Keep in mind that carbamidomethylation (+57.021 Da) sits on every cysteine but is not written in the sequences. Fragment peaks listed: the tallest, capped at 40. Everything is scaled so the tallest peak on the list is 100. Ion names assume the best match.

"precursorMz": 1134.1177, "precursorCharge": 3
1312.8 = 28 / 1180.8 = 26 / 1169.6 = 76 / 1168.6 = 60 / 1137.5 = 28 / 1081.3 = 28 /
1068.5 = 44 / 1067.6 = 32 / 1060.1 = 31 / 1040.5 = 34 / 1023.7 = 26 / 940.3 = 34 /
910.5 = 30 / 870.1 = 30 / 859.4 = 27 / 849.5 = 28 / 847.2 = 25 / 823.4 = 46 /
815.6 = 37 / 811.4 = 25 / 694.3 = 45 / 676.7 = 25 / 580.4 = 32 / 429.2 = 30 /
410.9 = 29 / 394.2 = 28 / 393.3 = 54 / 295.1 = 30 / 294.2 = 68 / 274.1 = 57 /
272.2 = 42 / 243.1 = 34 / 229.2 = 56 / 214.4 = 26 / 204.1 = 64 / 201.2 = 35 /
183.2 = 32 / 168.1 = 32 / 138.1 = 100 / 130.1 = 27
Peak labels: none made
Candidates: unidentified

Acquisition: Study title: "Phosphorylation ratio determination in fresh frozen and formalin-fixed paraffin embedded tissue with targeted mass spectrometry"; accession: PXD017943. organism=Homo sapiens. Sample details: material: fresh frozen brain tissue; clinical group: glioblastoma multiforme. Analysis was carried out on Orbitrap Fusion Lumos. Fragment masses are of low resolution, good to about 0.5 m/z.